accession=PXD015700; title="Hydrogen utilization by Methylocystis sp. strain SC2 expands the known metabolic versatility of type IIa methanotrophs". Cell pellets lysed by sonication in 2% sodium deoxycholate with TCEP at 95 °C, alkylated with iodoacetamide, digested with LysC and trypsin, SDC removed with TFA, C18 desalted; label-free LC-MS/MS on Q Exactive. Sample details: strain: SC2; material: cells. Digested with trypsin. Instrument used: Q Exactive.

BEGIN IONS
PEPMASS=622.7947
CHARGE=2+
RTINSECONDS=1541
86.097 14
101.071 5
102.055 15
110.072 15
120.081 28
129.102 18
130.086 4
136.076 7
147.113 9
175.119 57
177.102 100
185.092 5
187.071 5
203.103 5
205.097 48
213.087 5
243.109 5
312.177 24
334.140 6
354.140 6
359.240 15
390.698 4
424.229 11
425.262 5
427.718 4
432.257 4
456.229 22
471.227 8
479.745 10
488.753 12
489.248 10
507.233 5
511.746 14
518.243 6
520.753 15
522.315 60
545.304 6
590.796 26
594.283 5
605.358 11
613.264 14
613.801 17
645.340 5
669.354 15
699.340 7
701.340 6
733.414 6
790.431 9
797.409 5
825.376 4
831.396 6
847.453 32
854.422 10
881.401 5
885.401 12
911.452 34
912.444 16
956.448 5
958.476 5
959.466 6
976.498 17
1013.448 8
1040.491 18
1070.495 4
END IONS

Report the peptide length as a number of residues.
Its length is 11 residues.

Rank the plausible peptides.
{"GFEGGQM[+15.9949]PLHR": "almost certain, 99%"}

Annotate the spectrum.
- L/I immonium, 86.097
- Q immonium, 101.071
- E immonium, 102.055
- H immonium, 110.072
- F immonium, 120.081
- y1, 175.119
- a2, 177.102
- EG internal, 187.071
- b2, 205.097
- GGQ internal, 243.109
- y2, 312.177
- b3, 334.140
- y6-NH3++, 390.698
- y8-CH4SO++, 424.229
- y3, 425.262
- y7++, 427.718
- y8++, 456.229
- y9-CH4SO++, 488.753
- y9-H2O++, 511.746
- y9++, 520.753
- y4, 522.315
- parent-CH4SO++, 590.796
- y10++, 594.283
- y5, 669.354
- y6-CH4SO, 733.414
- y7-CH4SO, 790.431
- y6, 797.409
- y8-CH4SO, 847.453
- y7, 854.422
- y8, 911.452
- y9-CH4SO, 976.498
- y9, 1040.491

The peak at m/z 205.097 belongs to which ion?
m/z 205.097, ion b2, the first 2 residues (GF), charge 1+.

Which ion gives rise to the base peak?
m/z 177.102 represents a2, namely the first 2 residues (GF), charge 1+, minus CO.

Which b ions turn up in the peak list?
b2 and b3.

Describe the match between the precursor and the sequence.
Calc. m/z 622.7957, error -1.6 ppm.